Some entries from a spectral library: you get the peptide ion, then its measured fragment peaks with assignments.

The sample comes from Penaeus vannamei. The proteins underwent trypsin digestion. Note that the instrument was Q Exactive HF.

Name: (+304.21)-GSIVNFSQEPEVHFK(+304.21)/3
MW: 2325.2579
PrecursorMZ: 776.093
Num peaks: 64
101.071 187 immonium Q
110.071 993 immonium H
136.076 257
139.086 142
141.093 210
143.099 285
143.110 118
145.099 416
145.110 139
147.110 265
156.077 336
159.091 145
159.103 126
161.110 120
163.111 224
175.119 267
199.108 120 internal-EP-CO
201.182 794
203.184 310
205.190 134
214.119 140 internal-VN
216.098 154 internal-SQ
219.193 765
221.194 295
223.200 147
227.102 409 internal-EP
237.088 146
253.078 198
262.118 118 internal-NF
300.156 131
305.208 380
323.218 410
326.172 168 internal-PEV
331.210 154
338.132 134
362.231 239 b(1)
368.225 537 y(3) 2+
376.242 130
404.273 170
417.759 164 y(4) 2+
418.298 221
449.264 345 b(2)
451.315 999 y(1)
461.767 252
517.260 136
530.808 600 y(6) 2+
544.335 122 b(3)-H2O
548.375 120
562.349 645 b(3)
586.324 124 y(7)-H2O 2+
598.385 772 y(2)
633.835 120
661.416 547 b(4)
663.350 325
735.446 650 y(3)
834.521 150 y(4)
842.417 154
922.526 284 b(6)
991.552 162 b(7)-H2O
1009.559 177 b(7)
1011.533 145
1060.608 627 y(6)
1137.627 158 b(8)
1266.661 342 b(9)
Confidence: 99%

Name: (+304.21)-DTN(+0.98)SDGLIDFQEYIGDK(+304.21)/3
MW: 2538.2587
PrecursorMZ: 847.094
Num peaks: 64
101.071 132 immonium Q
110.071 343
136.076 338 immonium Y
139.086 129
141.093 173
143.101 291
143.110 157
145.099 457
145.110 141
147.110 165
149.116 142
157.097 99
159.091 134
161.111 100
163.111 202
175.119 273
201.182 651
203.184 154
205.190 148
219.192 621
221.194 100
223.200 135
229.119 128
235.109 132
253.079 237
253.129 112
258.107 177
263.103 123
274.187 133
276.134 140
305.209 414
323.219 121
404.279 163
405.179 111 internal-FQE
418.291 351
420.234 176 b(1)
440.278 217
451.314 489 y(1)
468.273 945
540.350 126
566.346 147 y(2)
567.342 629
568.344 999
595.768 98
604.397 134
623.365 729 y(3)
636.313 232 b(3)
653.432 120
680.424 157
681.431 643
717.470 148
736.452 276 y(4)
838.385 130 b(5)
895.386 326 b(6)
896.401 130
899.509 131 y(5)
980.489 99
1008.481 453 b(7)
1009.472 202
1028.562 108 y(6)
1086.599 115
1121.568 218 b(8)
1236.586 282 b(9)
1389.704 96
Confidence: 98%

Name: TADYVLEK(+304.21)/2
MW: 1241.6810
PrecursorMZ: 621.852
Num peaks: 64
101.071 88
110.071 745
129.102 95
136.075 490 immonium Y
139.086 160
141.093 283
143.099 294
143.110 112
145.099 521 a(2)
145.110 139
147.110 217
149.116 135
153.107 104
156.076 163
157.097 224
158.080 265
159.104 227
160.087 325
160.105 99
161.110 218
162.094 81
163.097 210
163.111 303
173.092 241 b(2)
175.119 490
188.109 94
201.182 999
203.183 333
205.190 190
219.192 772
221.193 229
223.200 146
233.132 118
251.101 161
253.078 265
259.093 88
279.096 141
279.160 106
288.118 532 b(3)
305.208 303
323.216 171
335.148 115
376.244 79
404.278 141
418.294 199
423.186 99 a(4)
434.255 134
440.273 90
451.180 79 b(4)
451.314 724 y(1)
511.258 133
512.260 535
562.341 82 y(2)-H2O
563.289 88
564.300 106
580.362 235 y(2)
677.374 81
693.445 330 y(3)
792.508 104 y(4)
827.340 100
882.448 97
936.560 114
940.414 164
966.454 249
Confidence: 99%

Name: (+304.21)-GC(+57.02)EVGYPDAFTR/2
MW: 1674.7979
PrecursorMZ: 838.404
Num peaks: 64
110.071 296
112.087 77 immonium R-NH3
136.076 211 immonium Y
139.087 129
141.093 311
143.101 191
143.110 80
145.099 276
145.110 78
147.110 310
149.116 143
157.097 94
159.104 189
161.110 109
163.111 194
175.119 550 y(1)
201.182 640
202.106 103
203.183 529
205.190 236
213.087 75
219.192 467
221.194 353
223.200 145
253.079 108
259.140 102 y(2)-NH3
284.123 95 internal-PDA
305.208 289
323.218 176
362.228 304 b(1)
376.241 78
392.239 78
404.276 114
418.294 195
420.238 92
451.315 235
494.271 999 y(4)
520.294 79
522.253 115
621.300 241
623.304 99 a(3)
651.300 289 b(3)
689.321 97 y(6)-NH3
706.353 216 y(6)
722.379 93 a(4)
750.368 158 b(4)
773.408 78
807.392 186 b(5)
829.908 76 p-NH3 2+
926.436 216 y(8)
942.464 111 a(6)
970.455 238 b(6)
1025.505 151 y(9)
1154.552 78 y(10)
1156.591 118
1158.617 102
1182.536 148 b(8)
1183.522 87
1314.571 97 y(11)
1370.671 111
1371.596 555
1373.651 169
1455.604 81
1529.692 131
Confidence: 99%